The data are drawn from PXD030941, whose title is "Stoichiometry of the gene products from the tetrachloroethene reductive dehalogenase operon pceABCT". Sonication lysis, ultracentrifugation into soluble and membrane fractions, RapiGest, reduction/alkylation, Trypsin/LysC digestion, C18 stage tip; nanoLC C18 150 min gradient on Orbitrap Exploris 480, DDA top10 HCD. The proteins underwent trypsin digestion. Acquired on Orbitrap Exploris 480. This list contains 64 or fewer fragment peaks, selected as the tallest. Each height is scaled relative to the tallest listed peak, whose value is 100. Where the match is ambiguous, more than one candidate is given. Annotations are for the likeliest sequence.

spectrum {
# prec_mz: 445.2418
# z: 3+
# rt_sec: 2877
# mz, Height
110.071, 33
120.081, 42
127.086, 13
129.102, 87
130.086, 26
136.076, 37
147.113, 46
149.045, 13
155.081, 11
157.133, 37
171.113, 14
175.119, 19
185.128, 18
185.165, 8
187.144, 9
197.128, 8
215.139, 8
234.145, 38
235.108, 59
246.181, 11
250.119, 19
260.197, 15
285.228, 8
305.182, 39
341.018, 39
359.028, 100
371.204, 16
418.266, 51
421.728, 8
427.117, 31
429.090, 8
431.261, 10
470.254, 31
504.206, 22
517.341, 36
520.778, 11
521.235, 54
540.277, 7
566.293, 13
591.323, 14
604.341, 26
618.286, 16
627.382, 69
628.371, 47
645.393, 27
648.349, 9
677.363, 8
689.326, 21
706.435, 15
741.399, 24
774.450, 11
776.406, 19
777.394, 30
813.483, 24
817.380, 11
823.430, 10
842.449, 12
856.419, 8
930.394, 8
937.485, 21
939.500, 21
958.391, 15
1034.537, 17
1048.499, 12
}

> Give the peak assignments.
[(147.113, "y1"), (234.145, "y2"), (305.182, "y3"), (418.266, "y4"), (645.393, "y6"), (813.483, "y8"), (521.235, "b4"), (618.286, "b5"), (689.326, "b6"), (817.380, "b7"), (129.102, "y1-H2O"), (130.086, "y1-NH3"), (627.382, "y6-H2O"), (628.371, "y6-NH3"), (504.206, "b4-NH3"), (250.119, "a2"), (136.076, "imm. Y")]

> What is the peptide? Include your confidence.
NYKDPAQVLASK
Estimated probability: 99%

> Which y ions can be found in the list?
y1, y2, y3, y4, y6 and y8.

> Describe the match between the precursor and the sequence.
m/z calculated: 445.2419. Resulting error: -0.1 ppm.

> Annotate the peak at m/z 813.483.
At m/z 813.483 the ion is y8, which denotes the last 8 residues (PAQVLASK), charge 1+.